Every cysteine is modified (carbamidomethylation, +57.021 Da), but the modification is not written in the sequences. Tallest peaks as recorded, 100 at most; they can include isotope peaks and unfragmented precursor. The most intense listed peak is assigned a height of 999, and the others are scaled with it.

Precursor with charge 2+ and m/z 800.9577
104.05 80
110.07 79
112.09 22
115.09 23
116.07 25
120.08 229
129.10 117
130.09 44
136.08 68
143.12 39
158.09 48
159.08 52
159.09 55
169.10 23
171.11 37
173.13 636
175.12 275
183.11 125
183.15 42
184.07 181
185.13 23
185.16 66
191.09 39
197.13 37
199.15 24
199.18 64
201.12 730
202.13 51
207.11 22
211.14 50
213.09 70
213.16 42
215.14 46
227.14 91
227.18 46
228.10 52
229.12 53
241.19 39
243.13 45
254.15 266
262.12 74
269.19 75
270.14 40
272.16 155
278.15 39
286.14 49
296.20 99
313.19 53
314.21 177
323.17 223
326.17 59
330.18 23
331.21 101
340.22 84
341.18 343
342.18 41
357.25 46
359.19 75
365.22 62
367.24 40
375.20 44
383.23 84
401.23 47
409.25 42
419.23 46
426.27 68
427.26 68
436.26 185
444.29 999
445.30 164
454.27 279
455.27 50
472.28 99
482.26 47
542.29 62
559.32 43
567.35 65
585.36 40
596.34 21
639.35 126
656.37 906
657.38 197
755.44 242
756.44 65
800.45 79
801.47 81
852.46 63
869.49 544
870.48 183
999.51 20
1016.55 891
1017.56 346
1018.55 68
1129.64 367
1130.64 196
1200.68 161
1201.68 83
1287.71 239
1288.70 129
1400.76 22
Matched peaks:
* 175.12 = y1 +R
* 331.21 = y3 +GV
* 444.29 = y4 +L
* 559.32 = y5 +D
* 656.37 = y6 +P
* 755.44 = y7 +V
* 869.49 = y8 +N
* 1016.55 = y9 +F
* 1129.64 = y10 +L
* 1200.68 = y11 +A
* 1287.71 = y12 +S
* 201.12 = b2 +SL
* 314.21 = b3 +L
* 472.28 = b5 +SA
* 585.36 = b6 +L
* 158.09 = y1-NH3
* 542.29 = y5-NH3
* 639.35 = y6-NH3
* 852.46 = y8-NH3
* 183.11 = b2-H2O
* 296.20 = b3-H2O
* 383.23 = b4-H2O
* 454.27 = b5-H2O
* 567.35 = b6-H2O
* 173.13 = a2
* 143.12 = int. LG-CO
* 159.08 = int. SA
* 171.11 = int. LG
* 185.13 = int. AL
* 197.13 = int. VP
* 199.18 = int. LL-CO
* 213.09 = int. PD
* 227.18 = int. LL
* 229.12 = int. DL
* 254.15 = int. LSA-H2O
* 262.12 = int. FN
* 272.16 = int. LSA
* 286.14 = int. DLG
* 326.17 = int. PDL
* 375.20 = int. LFN
* 419.23 = int. SALF
* 482.26 = int. PDLGV
* 112.09 = immonium R-NH3
* 120.08 = immonium F
* 202.13 = b2 isotope
* 445.30 = y4 isotope
* 455.27 = b5-H2O isotope
* 657.38 = y6 isotope
* 756.44 = y7 isotope
* 870.48 = y8 isotope
* 1017.56 = y9 isotope
* 1130.64 = y10 isotope
* 1201.68 = y11 isotope
* 1288.70 = y12 isotope
Peptide call: SLLSALFNVPDLGVR
Conf.: firm, 99%
Other possibilities: none in contention
PTMs: none
Error: +1.5 ppm
Bonds covered: 12 of 14
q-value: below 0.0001
Protein match: Mitochondrial fusion and transport protein Ugo1 (NCU07793, Q1K636)
Protein's organism: Neurospora crassa
Precursor neutral mass: 1599.901 Da

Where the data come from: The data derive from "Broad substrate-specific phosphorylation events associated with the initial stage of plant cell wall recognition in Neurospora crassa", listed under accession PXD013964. Species: Neurospora crassa. Conditions of this sample: strain: FGSC 2489; genotype: wild type; medium: Vogel's salts, pre-grown on 2% sucrose; treatment: cellobiose; dose: 0.5%; time: 2 minute. The proteins were cleaved with trypsin. Acquisition was done on Q Exactive.